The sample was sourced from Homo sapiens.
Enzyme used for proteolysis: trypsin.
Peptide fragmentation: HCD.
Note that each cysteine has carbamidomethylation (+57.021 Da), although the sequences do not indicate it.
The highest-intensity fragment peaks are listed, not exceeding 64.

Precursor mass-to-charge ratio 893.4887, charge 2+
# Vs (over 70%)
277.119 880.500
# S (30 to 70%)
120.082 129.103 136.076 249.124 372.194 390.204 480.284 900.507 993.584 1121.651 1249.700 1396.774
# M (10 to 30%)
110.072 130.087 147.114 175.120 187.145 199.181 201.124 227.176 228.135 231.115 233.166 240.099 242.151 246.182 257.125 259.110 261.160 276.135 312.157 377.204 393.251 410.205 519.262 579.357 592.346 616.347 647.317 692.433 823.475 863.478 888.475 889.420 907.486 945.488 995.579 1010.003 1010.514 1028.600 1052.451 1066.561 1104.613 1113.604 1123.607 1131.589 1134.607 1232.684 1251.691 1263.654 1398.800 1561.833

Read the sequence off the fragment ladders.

At charge 2+, a precursor m/z of 893.4887 gives a neutral mass of 1784.963 Da.

y ions in order from the C-terminus, measured from water plus a proton (19.018):
y1 147.114: +128.096 = K
y2 246.182: +99.068 = V
y3 393.251: +147.069 = F
y4 480.284: +87.033 = S
y5 579.357: +99.073 = V
y6 692.433: +113.076 = L/I
y7 823.475: +131.042 = M
y8 880.500: +57.025 = G
y9 993.584: +113.084 = L/I
y10 1121.651: +128.067 = Q
y11 1249.700: +128.049 = Q
y12 1396.774: +147.074 = F
MH+ minus the last y ion: 389.20 = a gap that this step does not resolve

b ladder (N-terminus first), start = proton (1.007):
b2 277.119: +276.112 = maybe E + F; order not shown
b3 390.204: +113.085 = L/I

Result: [276.112 Da]LFQQLGMLVSFVK, incomplete where a mass is shown. L = Leu or Ile.

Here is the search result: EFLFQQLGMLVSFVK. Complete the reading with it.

- EF: calculated 276.111, observed 276.112
The whole peptide comes to 1784.954 Da, against 1784.963 measured.

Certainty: 0.99
Ion assignments: {"120.082": "immonium F", "129.103": "y1-H2O", "130.087": "y1-NH3", "147.114": "y1", "233.166": "internal FL-CO", "242.151": "internal QL", "246.182": "y2", "249.124": "a2", "257.125": "internal QQ", "259.110": "b2-H2O", "261.160": "internal FL", "276.135": "internal FQ", "277.119": "b2", "372.194": "b3-H2O", "390.204": "b3", "393.251": "y3", "480.284": "y4", "519.262": "b4-H2O", "579.357": "y5", "616.347": "y11-H2O^2", "647.317": "b5-H2O", "692.433": "y6", "823.475": "y7", "863.478": "y8-NH3", "880.500": "y8", "945.488": "b8-H2O", "993.584": "y9", "1104.613": "y10-NH3", "1121.651": "y10", "1232.684": "y11-NH3", "1249.700": "y11", "1396.774": "y12"}